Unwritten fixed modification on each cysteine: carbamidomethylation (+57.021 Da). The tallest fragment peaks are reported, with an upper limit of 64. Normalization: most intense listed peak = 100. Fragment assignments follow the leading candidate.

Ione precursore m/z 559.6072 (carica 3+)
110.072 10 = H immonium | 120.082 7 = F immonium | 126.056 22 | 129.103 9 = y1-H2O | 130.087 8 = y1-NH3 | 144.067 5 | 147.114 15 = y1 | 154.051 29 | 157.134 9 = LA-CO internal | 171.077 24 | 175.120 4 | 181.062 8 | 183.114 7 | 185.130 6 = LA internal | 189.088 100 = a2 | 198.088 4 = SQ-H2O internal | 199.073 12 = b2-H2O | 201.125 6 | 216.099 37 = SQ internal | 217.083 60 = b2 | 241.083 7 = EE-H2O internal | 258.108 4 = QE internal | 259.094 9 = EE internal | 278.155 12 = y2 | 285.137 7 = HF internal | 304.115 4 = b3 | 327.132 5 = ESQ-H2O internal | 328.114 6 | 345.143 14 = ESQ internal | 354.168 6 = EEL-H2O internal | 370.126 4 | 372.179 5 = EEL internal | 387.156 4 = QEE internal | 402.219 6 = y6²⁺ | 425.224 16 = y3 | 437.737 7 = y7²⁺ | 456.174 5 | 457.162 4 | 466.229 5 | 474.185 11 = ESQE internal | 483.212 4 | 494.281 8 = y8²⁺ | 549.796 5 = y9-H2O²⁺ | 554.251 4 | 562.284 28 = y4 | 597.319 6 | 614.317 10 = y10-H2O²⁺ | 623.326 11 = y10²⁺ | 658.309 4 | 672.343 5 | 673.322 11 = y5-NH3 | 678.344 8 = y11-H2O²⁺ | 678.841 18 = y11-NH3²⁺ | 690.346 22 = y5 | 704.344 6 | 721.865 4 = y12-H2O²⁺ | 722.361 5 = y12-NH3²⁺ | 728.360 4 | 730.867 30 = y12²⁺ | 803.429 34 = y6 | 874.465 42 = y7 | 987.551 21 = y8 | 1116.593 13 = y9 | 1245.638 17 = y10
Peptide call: SESQEELALQHFMK (99%)
PTMs: none
Calculated monoisotopic mass: 1675.7876 Da
Bonds covered: 12 of 13
Protein match: TNF receptor-associated factor 1 (TRAF1, Q13077)
Protein positions: 170-183
Precursor neutral mass: 1675.800 Da
Order not shown by the fragments: S1-E2

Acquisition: Taxon: Homo sapiens. Fragmentation: HCD.